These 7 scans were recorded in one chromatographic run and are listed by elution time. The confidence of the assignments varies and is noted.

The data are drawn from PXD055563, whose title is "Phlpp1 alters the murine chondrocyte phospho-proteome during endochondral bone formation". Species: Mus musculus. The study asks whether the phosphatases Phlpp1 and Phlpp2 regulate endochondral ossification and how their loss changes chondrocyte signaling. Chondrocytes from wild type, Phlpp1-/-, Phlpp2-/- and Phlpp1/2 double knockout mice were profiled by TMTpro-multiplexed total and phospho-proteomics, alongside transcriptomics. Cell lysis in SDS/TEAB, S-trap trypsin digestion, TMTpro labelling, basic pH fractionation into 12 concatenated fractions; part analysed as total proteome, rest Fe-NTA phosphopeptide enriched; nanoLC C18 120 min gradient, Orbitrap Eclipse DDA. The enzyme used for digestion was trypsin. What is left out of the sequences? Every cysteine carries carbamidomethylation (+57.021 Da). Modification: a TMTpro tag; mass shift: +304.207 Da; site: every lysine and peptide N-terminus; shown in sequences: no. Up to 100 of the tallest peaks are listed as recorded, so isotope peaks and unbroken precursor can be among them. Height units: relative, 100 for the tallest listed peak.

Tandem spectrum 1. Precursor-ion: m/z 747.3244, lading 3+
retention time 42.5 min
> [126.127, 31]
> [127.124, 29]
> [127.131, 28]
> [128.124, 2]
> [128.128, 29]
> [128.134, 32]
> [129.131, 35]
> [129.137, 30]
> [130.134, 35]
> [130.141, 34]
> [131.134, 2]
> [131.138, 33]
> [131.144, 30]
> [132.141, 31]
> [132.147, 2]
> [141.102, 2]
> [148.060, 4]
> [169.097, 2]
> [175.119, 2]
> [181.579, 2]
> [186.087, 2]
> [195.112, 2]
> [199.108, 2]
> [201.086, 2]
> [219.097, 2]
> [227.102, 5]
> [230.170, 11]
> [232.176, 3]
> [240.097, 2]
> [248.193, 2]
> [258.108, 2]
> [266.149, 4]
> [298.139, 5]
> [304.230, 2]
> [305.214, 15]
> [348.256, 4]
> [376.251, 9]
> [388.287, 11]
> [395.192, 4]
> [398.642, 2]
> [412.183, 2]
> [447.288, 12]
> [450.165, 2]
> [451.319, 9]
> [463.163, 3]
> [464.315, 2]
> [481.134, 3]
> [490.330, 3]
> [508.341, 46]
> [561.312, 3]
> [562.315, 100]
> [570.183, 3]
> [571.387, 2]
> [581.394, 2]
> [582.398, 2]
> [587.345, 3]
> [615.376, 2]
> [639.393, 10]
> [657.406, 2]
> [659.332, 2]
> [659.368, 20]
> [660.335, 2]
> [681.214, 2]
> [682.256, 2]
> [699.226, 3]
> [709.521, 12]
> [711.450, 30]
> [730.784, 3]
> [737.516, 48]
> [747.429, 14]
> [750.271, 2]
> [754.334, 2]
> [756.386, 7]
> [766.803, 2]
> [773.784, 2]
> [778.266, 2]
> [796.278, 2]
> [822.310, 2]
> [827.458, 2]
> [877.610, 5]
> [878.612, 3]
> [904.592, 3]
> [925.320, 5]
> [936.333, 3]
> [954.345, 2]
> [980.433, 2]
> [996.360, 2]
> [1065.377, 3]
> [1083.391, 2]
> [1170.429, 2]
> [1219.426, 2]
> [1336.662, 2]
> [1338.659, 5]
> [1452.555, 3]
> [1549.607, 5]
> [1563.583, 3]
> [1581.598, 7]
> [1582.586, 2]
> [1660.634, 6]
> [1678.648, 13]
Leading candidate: AADPPAENSSAPEAEQGGAE with a calcium ion in place of two protons (+37.947 Da) (unlocalised) [probable]
Fragment ions: [(562.315, "b3"), (130.134, "tag reporter"), (129.131, "tag reporter"), (130.141, "tag reporter"), (131.138, "tag reporter"), (128.134, "tag reporter"), (126.127, "tag reporter"), (132.141, "tag reporter"), (129.137, "tag reporter"), (131.144, "tag reporter"), (128.128, "tag reporter"), (127.124, "tag reporter"), (127.131, "tag reporter"), (659.368, "b4"), (305.214, "cleaved tag"), (1678.648, "y17"), (447.288, "b2"), (376.251, "b1"), (1581.598, "y16"), (1660.634, "y17-H2O"), (298.139, "int(PAE)"), (925.320, "y9"), (395.192, "int(PPAE)"), (148.060, "y1"), (266.149, "int(PPA)"), (348.256, "a1"), (699.226, "y7"), (1563.583, "y16-H2O"), (1065.377, "y11-H2O"), (996.360, "y10"), (201.086, "y2-H2O"), (681.214, "y7-H2O"), (827.458, "b6"), (132.147, "tag reporter"), (1083.391, "y11"), (219.097, "y2"), (412.183, "int(PAEN)"), (131.134, "tag reporter"), (128.124, "tag reporter"), (186.087, "int(GGA)"), (1170.429, "y12"), (258.108, "y3-H2O")]

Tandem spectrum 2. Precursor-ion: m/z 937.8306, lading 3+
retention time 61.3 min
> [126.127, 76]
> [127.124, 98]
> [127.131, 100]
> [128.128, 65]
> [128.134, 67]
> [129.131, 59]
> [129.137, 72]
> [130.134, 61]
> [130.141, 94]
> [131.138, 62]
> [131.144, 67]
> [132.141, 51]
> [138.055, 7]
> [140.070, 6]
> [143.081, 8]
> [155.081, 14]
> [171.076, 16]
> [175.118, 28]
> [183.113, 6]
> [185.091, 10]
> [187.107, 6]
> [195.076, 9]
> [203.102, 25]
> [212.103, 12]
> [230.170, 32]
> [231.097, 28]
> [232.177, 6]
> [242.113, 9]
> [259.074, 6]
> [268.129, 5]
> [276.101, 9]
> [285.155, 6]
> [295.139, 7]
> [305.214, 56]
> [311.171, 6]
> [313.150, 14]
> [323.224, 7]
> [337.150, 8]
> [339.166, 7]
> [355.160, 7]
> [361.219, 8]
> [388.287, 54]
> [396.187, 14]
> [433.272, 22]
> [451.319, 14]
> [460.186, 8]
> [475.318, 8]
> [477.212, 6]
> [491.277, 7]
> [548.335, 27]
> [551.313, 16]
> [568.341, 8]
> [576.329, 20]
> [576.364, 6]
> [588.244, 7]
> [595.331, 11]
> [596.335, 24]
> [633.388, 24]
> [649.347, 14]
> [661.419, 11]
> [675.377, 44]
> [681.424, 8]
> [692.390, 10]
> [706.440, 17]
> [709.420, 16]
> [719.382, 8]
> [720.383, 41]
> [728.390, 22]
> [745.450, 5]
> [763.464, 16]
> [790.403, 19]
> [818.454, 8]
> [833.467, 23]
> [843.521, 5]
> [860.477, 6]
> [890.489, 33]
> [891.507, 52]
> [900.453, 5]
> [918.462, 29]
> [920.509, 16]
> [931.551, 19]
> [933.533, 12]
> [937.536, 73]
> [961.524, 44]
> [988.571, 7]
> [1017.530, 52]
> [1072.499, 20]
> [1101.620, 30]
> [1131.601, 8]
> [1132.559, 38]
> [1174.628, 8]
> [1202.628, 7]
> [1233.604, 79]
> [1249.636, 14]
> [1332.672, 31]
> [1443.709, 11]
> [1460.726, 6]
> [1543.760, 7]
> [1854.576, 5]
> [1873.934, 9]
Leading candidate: GETGALGAP[+15.9949]GAPGPP[+15.9949]GSP[+15.9949]GPAGPTGK [favoured]
Fragment ions: [(127.131, "tag reporter"), (127.124, "tag reporter"), (130.141, "tag reporter"), (126.127, "tag reporter"), (129.137, "tag reporter"), (131.144, "tag reporter"), (128.134, "tag reporter"), (128.128, "tag reporter"), (131.138, "tag reporter"), (130.134, "tag reporter"), (129.131, "tag reporter"), (305.214, "cleaved tag"), (132.141, "tag reporter"), (961.524, "b8"), (720.383, "b5"), (890.489, "b7"), (1101.620, "y9"), (833.467, "b6"), (728.390, "y13²⁺"), (931.551, "y7"), (706.440, "y4"), (763.464, "y5"), (551.313, "y9²⁺"), (313.150, "int(AP[+15.9949]GA)"), (649.347, "b4"), (396.187, "int(P[+15.9949]GAPG)"), (451.319, "y1"), (933.533, "a8"), (692.390, "a5"), (242.113, "int(GAP[+15.9949])"), (1174.628, "a11"), (719.382, "y13-H2O²⁺"), (1131.601, "b10"), (988.571, "y8"), (1202.628, "b11"), (491.277, "b2"), (355.160, "int(PP[+15.9949]GS)"), (339.166, "int(P[+15.9949]GAP)"), (745.450, "y5-H2O"), (268.129, "int(GPP[+15.9949])")]

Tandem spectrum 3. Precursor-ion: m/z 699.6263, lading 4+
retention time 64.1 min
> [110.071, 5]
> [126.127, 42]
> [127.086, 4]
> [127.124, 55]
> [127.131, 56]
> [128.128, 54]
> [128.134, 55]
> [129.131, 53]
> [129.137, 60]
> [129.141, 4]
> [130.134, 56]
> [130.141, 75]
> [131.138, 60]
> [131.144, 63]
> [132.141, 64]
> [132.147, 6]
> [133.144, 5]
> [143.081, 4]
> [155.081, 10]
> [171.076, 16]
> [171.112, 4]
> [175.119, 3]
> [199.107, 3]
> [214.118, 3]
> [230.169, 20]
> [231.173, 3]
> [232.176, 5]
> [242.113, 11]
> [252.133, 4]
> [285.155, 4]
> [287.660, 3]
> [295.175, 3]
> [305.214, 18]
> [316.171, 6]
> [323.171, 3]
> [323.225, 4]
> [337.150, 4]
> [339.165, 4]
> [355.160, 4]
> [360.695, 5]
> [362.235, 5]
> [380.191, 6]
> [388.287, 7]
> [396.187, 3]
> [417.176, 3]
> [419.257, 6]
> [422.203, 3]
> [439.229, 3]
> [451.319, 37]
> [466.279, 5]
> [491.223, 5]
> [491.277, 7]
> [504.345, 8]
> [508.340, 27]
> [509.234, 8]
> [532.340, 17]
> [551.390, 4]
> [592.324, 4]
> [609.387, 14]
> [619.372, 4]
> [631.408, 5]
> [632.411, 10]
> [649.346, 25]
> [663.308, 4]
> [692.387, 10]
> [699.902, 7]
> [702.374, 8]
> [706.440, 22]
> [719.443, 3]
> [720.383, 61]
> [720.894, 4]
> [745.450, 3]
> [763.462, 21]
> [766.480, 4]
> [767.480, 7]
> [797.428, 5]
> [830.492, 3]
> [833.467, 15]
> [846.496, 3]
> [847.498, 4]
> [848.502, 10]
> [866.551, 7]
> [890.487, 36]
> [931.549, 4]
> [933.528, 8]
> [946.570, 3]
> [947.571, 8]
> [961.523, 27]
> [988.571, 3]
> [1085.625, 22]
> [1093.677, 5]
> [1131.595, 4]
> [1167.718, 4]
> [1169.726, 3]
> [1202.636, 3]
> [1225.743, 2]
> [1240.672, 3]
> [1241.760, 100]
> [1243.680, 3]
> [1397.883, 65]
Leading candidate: GETGALGAP[+15.9949]GAP[+15.9949]GPPGSPGPAGPTGK [outside chance]; or GETGALGAP[+15.9949]GAPGPP[+15.9949]GSPGPAGPTGK [outside chance]
The peaks do not settle the modification site.
Fragment ions for the leading candidate: [(130.141, "tag reporter"), (132.141, "tag reporter"), (131.144, "tag reporter"), (720.383, "b5"), (131.138, "tag reporter"), (129.137, "tag reporter"), (127.131, "tag reporter"), (130.134, "tag reporter"), (127.124, "tag reporter"), (128.134, "tag reporter"), (128.128, "tag reporter"), (129.131, "tag reporter"), (126.127, "tag reporter"), (451.319, "y1"), (890.487, "b7"), (961.523, "b8"), (508.340, "y2"), (649.346, "b4"), (706.440, "y4"), (1085.625, "y9"), (763.462, "y5"), (305.214, "cleaved tag"), (171.076, "int(P[+15.9949]G)"), (833.467, "b6"), (609.387, "y3"), (242.113, "int(GAP[+15.9949])"), (692.387, "a5"), (155.081, "int(GP)"), (933.528, "a8"), (509.234, "int(P[+15.9949]GAP[+15.9949]GP)"), (702.374, "b5-H2O"), (491.277, "b2"), (132.147, "tag reporter"), (380.191, "int(PGPAG)"), (362.235, "b1"), (466.279, "y7²⁺"), (133.144, "tag reporter"), (797.428, "y15²⁺"), (355.160, "int(P[+15.9949]GAP[+15.9949])"), (127.086, "int(GP-CO)"), (252.133, "int(GPP)"), (171.112, "int(LG)"), (592.324, "b3"), (143.081, "int(P[+15.9949]G-CO)"), (931.549, "y7"), (1131.595, "b10"), (339.165, "int(AP[+15.9949]GP)"), (129.141, "tag reporter"), (323.171, "int(PGPA)"), (745.450, "y5-H2O"), (422.203, "int(P[+15.9949]GPPG)"), (199.107, "int(PT)"), (396.187, "int(PGSPG)"), (1202.636, "b11"), (988.571, "y8")]

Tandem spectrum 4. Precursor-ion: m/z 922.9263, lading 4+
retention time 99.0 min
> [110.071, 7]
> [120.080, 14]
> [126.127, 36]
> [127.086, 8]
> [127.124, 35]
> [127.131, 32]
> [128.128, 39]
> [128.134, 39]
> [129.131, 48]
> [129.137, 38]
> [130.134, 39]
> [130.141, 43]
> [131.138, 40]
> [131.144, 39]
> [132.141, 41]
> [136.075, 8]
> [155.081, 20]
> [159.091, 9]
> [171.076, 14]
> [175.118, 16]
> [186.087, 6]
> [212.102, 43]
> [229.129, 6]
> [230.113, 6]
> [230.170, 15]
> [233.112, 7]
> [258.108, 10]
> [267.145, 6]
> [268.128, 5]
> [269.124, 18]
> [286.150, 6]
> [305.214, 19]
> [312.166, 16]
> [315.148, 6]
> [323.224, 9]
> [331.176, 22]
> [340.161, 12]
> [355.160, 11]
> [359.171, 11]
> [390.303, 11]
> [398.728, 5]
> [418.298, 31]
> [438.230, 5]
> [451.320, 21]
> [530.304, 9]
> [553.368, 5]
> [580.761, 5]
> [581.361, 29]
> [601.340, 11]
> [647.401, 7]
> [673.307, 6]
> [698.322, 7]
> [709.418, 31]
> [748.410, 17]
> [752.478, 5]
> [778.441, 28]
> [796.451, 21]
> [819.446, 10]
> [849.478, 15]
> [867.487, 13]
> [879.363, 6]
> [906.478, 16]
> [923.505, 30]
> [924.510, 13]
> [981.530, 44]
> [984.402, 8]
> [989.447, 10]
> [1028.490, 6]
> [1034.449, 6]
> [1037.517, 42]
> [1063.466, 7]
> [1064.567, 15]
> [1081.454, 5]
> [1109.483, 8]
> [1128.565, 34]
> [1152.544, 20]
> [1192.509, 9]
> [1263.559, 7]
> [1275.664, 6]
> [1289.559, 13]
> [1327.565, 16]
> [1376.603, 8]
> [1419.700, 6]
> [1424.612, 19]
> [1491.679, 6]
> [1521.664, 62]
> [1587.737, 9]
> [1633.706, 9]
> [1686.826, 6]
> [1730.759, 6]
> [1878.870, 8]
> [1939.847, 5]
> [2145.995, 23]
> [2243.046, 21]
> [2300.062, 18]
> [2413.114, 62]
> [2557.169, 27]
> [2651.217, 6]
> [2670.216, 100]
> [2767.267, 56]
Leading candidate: LYQSAGGM[+15.9949]PGGMPGGFPGGGAPPSGGASSGPTIEEVD plus a sodium ion in place of a proton (+21.982 Da), site not determined [outside chance]
Fragment ions: [(1521.664, "y16"), (129.131, "tag reporter"), (981.530, "b7"), (212.102, "int(PGG)"), (130.141, "tag reporter"), (132.141, "tag reporter"), (131.138, "tag reporter"), (131.144, "tag reporter"), (128.128, "tag reporter"), (130.134, "tag reporter"), (128.134, "tag reporter"), (129.137, "tag reporter"), (126.127, "tag reporter"), (127.124, "tag reporter"), (1128.565, "b8"), (127.131, "tag reporter"), (709.418, "b3"), (418.298, "b1"), (581.361, "b2"), (778.441, "b4-H2O"), (796.451, "b4"), (305.214, "cleaved tag"), (1424.612, "y15"), (269.124, "int(PGGG)"), (1327.565, "y14"), (1064.567, "b8-CH4SO"), (849.478, "b5-H2O"), (120.080, "immonium F"), (867.487, "b5"), (340.161, "int(PGGGA)"), (390.303, "a1"), (359.171, "int(PGGF)"), (136.075, "immonium Y"), (233.112, "y2"), (1275.664, "b11-CH4SO"), (186.087, "int(AGG)"), (553.368, "a2")]

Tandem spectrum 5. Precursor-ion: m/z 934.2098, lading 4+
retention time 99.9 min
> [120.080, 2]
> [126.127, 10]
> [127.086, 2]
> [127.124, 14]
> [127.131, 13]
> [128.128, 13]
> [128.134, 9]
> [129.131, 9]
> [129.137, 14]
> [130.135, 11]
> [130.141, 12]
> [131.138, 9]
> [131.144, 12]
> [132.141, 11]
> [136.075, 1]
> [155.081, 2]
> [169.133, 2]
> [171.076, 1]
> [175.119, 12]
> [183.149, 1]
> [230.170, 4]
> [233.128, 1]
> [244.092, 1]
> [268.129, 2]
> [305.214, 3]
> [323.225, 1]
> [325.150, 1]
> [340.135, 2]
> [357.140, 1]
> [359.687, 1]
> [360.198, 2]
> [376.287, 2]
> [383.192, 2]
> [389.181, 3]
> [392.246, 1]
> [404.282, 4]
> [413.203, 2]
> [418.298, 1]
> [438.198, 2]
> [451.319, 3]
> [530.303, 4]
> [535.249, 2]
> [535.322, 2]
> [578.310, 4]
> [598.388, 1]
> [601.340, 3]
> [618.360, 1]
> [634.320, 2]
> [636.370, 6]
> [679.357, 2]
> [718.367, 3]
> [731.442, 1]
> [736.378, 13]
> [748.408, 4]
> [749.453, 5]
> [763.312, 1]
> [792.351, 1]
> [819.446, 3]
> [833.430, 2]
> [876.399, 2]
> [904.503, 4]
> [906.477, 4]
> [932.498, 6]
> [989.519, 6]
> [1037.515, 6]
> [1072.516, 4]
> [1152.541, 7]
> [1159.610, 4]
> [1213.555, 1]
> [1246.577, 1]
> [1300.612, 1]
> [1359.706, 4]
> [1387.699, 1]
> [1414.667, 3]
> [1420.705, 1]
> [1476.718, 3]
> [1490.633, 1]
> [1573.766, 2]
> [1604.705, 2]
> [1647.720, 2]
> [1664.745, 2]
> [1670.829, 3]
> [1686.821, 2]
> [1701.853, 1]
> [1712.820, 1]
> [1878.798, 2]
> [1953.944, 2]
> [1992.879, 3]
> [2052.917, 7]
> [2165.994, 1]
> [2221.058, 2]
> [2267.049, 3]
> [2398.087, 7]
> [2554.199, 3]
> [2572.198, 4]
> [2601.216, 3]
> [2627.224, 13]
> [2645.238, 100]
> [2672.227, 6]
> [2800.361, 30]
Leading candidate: SGETGPVGP[+15.9949]P[+15.9949]GSPGPP[+15.9949]GP[+15.9949]P[+15.9949]GPPGPGIDMSAFAGLGQR [outside chance]; or SGETGPVGPP[+15.9949]GSP[+15.9949]GP[+15.9949]PGP[+15.9949]P[+15.9949]GPPGPGIDMSAFAGLGQR [outside chance]; or SGETGPVGP[+15.9949]P[+15.9949]GSP[+15.9949]GPPGP[+15.9949]P[+15.9949]GPPGPGIDMSAFAGLGQR [outside chance]; or SGETGPVGPP[+15.9949]GSPGP[+15.9949]P[+15.9949]GP[+15.9949]P[+15.9949]GPPGPGIDMSAFAGLGQR [outside chance]
The peaks do not settle the modification site.
Fragment ions for the leading candidate: [(127.124, "tag reporter"), (129.137, "tag reporter"), (128.128, "tag reporter"), (127.131, "tag reporter"), (736.378, "b5"), (130.141, "tag reporter"), (175.119, "y1"), (131.144, "tag reporter"), (132.141, "tag reporter"), (130.135, "tag reporter"), (126.127, "tag reporter"), (129.131, "tag reporter"), (131.138, "tag reporter"), (128.134, "tag reporter"), (1152.541, "y11"), (932.498, "b7"), (1037.515, "y10"), (989.519, "b8"), (904.503, "a7"), (578.310, "b3"), (530.303, "y5"), (906.477, "y9"), (748.408, "y7"), (305.214, "cleaved tag"), (819.446, "y8"), (601.340, "y6"), (718.367, "b5-H2O"), (1670.829, "y17"), (1476.718, "y15"), (833.430, "b6"), (1573.766, "y16"), (2221.058, "y23"), (679.357, "b4"), (1953.944, "y20"), (383.192, "int(VGP[+15.9949]P[+15.9949])"), (120.080, "immonium F"), (268.129, "int(GPP[+15.9949])"), (360.198, "y3"), (535.249, "int(PGPP[+15.9949]GP[+15.9949])"), (392.246, "b1"), (325.150, "int(GPP[+15.9949]G)")]

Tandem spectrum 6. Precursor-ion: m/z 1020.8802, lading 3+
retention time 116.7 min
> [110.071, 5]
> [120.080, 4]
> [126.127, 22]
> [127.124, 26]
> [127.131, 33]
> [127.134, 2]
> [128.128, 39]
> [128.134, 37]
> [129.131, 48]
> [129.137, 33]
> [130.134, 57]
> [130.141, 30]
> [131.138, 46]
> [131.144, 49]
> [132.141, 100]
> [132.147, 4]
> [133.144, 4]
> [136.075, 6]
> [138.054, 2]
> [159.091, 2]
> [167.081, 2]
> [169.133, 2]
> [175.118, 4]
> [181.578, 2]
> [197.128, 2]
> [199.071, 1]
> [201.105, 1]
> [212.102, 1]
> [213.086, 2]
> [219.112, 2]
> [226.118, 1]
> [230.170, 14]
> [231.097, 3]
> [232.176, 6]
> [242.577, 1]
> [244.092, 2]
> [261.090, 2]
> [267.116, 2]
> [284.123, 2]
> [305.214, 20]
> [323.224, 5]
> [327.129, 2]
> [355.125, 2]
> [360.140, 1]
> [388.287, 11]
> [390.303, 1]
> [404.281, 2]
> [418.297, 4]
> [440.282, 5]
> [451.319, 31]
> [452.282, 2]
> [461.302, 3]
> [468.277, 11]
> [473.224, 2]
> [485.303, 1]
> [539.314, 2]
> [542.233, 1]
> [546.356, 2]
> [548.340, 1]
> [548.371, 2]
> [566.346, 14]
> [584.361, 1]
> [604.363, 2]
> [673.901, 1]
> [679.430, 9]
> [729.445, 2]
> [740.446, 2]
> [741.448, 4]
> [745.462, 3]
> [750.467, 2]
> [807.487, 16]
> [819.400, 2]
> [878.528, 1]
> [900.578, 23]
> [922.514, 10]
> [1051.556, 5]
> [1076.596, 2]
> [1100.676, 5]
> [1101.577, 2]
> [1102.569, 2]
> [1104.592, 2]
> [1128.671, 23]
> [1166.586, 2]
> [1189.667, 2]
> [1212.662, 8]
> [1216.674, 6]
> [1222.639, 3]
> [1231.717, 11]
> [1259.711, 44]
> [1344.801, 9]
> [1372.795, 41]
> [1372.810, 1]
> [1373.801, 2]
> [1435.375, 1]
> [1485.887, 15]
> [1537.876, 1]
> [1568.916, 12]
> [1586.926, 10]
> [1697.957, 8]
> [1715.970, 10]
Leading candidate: YKPMMIITEYMEN[+0.9840]GALDK [probable]
Share of listed intensity explained: 86%
Backbone bonds with an ion: 15 of 17
Fragment ions: [(132.141, "tag reporter"), (130.134, "tag reporter"), (131.144, "tag reporter"), (129.131, "tag reporter"), (131.138, "tag reporter"), (1259.711, "b5"), (1372.795, "b6"), (128.128, "tag reporter"), (128.134, "tag reporter"), (129.137, "tag reporter"), (127.131, "tag reporter"), (451.319, "y1"), (130.141, "tag reporter"), (127.124, "tag reporter"), (900.578, "b2"), (1128.671, "b4"), (126.127, "tag reporter"), (305.214, "cleaved tag"), (807.487, "y5"), (1485.887, "b7"), (566.346, "y2"), (1568.916, "b8-H2O"), (1231.717, "a5"), (468.277, "b1"), (922.514, "y6"), (1586.926, "b8"), (1715.970, "b9"), (1344.801, "a6"), (679.430, "y3"), (1697.957, "b9-H2O"), (136.075, "immonium Y"), (440.282, "a1"), (1051.556, "y7"), (1100.676, "a4"), (133.144, "tag reporter"), (132.147, "tag reporter"), (231.097, "int(TE)"), (750.467, "y4"), (1373.801, "b6 iso1"), (244.092, "int(N[+0.9840]GA)"), (261.090, "int(ME)"), (127.134, "tag reporter"), (473.224, "int(PMMI)"), (213.086, "int(TE-H2O)"), (360.140, "int(PMM)"), (548.340, "y2-H2O")]

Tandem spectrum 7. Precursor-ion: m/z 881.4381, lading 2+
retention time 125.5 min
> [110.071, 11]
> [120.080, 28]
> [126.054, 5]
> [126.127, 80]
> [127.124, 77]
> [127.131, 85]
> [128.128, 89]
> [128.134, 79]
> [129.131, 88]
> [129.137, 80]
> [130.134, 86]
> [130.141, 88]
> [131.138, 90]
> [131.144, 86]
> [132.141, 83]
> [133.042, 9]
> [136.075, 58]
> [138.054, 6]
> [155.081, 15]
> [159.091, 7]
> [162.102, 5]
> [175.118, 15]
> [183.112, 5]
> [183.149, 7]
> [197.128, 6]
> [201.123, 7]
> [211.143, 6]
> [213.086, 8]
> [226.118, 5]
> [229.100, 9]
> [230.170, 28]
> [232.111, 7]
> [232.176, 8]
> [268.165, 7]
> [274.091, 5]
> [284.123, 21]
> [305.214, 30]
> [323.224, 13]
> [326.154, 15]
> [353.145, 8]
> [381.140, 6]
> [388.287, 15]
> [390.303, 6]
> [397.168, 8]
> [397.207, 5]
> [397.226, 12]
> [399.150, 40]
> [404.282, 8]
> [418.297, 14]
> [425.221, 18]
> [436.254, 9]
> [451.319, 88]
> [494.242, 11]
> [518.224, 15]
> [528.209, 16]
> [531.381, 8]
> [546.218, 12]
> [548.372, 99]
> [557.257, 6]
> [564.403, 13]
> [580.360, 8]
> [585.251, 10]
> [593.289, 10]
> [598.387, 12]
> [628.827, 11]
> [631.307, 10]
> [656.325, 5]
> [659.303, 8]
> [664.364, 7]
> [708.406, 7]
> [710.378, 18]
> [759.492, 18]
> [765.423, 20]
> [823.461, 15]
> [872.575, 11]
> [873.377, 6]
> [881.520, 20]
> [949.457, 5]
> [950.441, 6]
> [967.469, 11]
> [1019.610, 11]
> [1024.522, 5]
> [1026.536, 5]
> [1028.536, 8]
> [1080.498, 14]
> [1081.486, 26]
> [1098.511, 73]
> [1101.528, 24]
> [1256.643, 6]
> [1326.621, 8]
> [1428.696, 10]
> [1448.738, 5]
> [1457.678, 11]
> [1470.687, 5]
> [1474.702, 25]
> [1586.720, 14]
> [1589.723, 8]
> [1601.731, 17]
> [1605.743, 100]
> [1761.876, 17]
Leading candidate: no confident match